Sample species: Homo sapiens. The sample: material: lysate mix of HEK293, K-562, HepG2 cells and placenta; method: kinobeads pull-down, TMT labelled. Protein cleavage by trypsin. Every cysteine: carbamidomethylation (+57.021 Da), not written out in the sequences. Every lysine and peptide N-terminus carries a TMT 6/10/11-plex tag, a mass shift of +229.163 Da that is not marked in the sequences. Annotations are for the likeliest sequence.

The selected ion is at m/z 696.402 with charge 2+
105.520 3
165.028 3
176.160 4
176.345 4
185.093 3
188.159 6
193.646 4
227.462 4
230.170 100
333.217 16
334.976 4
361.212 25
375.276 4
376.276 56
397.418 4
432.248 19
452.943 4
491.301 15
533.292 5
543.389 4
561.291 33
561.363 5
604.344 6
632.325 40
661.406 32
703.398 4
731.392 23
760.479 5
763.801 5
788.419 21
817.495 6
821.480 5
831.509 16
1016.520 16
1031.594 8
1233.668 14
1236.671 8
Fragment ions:
mz,ion
376.28,y1
491.30,y2
661.41,y4
760.48,y5
831.51,y6
1031.59,y8
361.21,b1
432.25,b2
561.29,b3
632.33,b4
731.39,b5
788.42,b6
1016.52,b8
333.22,a1
533.29,a3
703.40,a5
230.17,whole tag
Putative peptide: MAEAVGIDK - 99%
Elemental formula: C55[13C]8H108N12[15N]2O18S; Monoisotopic mass: 1390.7896 Da; Share of listed intensity explained: 81%; Protein match: Fibroblast growth factor receptor 2 (FGFR2, P21802); Protein positions: 497-505; Stretches of unproven order: none